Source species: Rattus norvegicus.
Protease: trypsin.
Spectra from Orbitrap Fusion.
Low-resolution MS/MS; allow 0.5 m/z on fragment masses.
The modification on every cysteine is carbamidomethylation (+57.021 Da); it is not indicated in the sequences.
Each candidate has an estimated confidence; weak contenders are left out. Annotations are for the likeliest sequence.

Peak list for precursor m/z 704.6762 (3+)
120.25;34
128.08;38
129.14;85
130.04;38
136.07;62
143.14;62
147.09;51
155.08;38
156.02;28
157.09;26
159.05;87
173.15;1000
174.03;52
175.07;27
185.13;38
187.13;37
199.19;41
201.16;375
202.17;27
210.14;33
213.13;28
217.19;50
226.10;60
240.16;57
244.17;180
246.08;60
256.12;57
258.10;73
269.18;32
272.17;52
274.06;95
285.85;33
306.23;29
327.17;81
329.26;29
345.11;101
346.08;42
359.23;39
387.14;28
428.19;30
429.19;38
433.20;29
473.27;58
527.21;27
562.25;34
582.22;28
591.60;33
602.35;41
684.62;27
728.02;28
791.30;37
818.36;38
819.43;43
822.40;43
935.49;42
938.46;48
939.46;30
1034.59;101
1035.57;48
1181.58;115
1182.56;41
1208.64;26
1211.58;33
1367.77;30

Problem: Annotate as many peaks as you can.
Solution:
ion	m/z
y1-H2O+	129.14
y1+	147.09
W immonium	159.05
a2+	173.15
b2+	201.16
y2+	244.17
b3+	272.17
y3-H2O+	327.17
y3+	345.11
y4+	473.27
b6-H2O+	527.21
y5+	602.35
y12++	728.02
y7+	818.36
y9+	1034.59
y9+ isotope	1035.57
y10+	1181.58
y10+ isotope	1182.56
y11+	1367.77

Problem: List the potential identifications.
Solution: SLAESGLSWFSESEEKTPK
Est. probability: 99%

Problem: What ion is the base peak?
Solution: The ion at m/z 173.15 is a2+, corresponding to the first 2 residues (SL), charge 1+, minus CO.

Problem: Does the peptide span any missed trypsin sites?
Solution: The number of missed sites is 1: after K16.